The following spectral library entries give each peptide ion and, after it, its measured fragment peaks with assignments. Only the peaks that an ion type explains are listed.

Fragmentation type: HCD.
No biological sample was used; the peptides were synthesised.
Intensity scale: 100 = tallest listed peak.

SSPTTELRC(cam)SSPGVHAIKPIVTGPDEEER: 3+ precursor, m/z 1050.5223
110.07 = 85% (immonium H)
175.12 = 19% (y1)
181.11 = 6% (HA-CO internal)
183.15 = 8% (PI-CO internal)
199.11 = 6% (PT internal)
209.10 = 24% (HA internal)
211.14 = 10% (PI internal)
304.17 = 13% (y2)
310.21 = 6% (PIV internal)
322.19 = 9% (HAI internal)
433.20 = 6% (y3)
450.28 = 5% (HAIK internal)
562.24 = 38% (y4)
660.25 = 5% (y5-NH3)
680.82 = 7% (b13^2)
789.88 = 5% (b15-H2O^2)
790.37 = 12% (b15-NH3^2)
798.88 = 24% (b15^2)
799.38 = 28% (b15^2 isotope)
825.38 = 7% (b16-H2O^2)
831.34 = 17% (y7)
834.39 = 15% (b16^2)
932.39 = 15% (y8)
1031.46 = 14% (y9)
1144.54 = 9% (y10)
1178.55 = 9% (a11)
1206.54 = 13% (b11)
1224.58 = 6% (y11-NH3)
1225.58 = 7% (y11-NH3 isotope)
1241.60 = 100% (y11)
1360.62 = 12% (b13)
1361.63 = 14% (b13 isotope)
1369.70 = 18% (y12)
1431.69 = 34% (a14)
1432.68 = 34% (a14 isotope)
1459.70 = 34% (b14)
1482.79 = 9% (y13)
Match confidence: high

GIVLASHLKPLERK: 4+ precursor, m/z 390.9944
129.10 = 3% (y1-H2O)
143.12 = 64% (a2)
157.13 = 2% (LA-CO internal)
171.11 = 13% (b2)
185.13 = 2% (LA internal)
185.16 = 29% (IV-CO internal)
213.16 = 12% (IV internal)
225.10 = 1% (SH internal)
251.15 = 1% (HL internal)
270.18 = 2% (b3)
296.14 = 4% (ASH internal)
303.21 = 1% (y2)
321.70 = 6% (y5^2)
340.88 = 1% (y8^3)
369.89 = 3% (y9^3)
385.75 = 1% (y6^2)
393.57 = 10% (y10^3)
409.22 = 5% (LASH internal)
431.27 = 26% (y11^3)
432.26 = 1% (y3)
442.29 = 1% (y7^2)
464.29 = 26% (y12^3)
510.82 = 7% (y8^2)
545.34 = 1% (y4)
554.34 = 15% (y9^2)
580.85 = 5% (y10-H2O^2)
589.85 = 100% (y10^2)
637.39 = 2% (y11-H2O^2)
642.39 = 15% (y5)
646.40 = 44% (y11^2)
770.49 = 4% (y6)
883.57 = 2% (y7)
Match confidence: high

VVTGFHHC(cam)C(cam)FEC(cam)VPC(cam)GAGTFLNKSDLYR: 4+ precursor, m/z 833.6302
110.07 = 36% (immonium H)
120.08 = 53% (immonium F)
133.04 = 38% (immonium C(cam))
136.08 = 26% (immonium Y)
171.15 = 100% (a2)
173.13 = 10% (VT-CO internal)
175.12 = 48% (y1)
199.14 = 47% (b2)
201.12 = 12% (VT internal)
218.06 = 13% (C(cam)G internal)
230.10 = 28% (PC(cam)-CO internal)
258.09 = 40% (PC(cam) internal)
315.11 = 31% (PC(cam)G internal)
386.15 = 24% (PC(cam)GA internal)
451.27 = 46% (y3)
653.33 = 42% (y5)
687.79 = 17% (b11^2)
688.29 = 19% (b11^2 isotope)
721.37 = 16% (y13^2)
778.40 = 13% (b7)
781.43 = 27% (y6)
801.39 = 12% (y14^2)
849.92 = 46% (y15^2)
878.43 = 10% (y7-NH3)
895.47 = 49% (y7)
1008.55 = 37% (y8)
1098.48 = 10% (b9)
1155.61 = 30% (y9)
1313.69 = 26% (y11)
1441.75 = 20% (y13)
1698.80 = 18% (y15)
Match confidence: high

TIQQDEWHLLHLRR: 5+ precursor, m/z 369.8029
110.07 = 9% (immonium H)
159.09 = 17% (immonium W)
175.12 = 10% (y1)
187.14 = 100% (a2)
215.14 = 31% (b2)
291.19 = 12% (y4^2)
315.53 = 32% (y7^3)
324.15 = 6% (WH internal)
326.17 = 6% (b3-NH3)
343.20 = 16% (b3)
347.73 = 22% (y5^2)
377.56 = 78% (y8^3)
404.27 = 72% (y6^2)
420.57 = 26% (y9^3)
453.25 = 14% (b4-H2O)
458.92 = 70% (y10^3)
472.80 = 83% (y7^2)
565.84 = 27% (y8^2)
Match confidence: high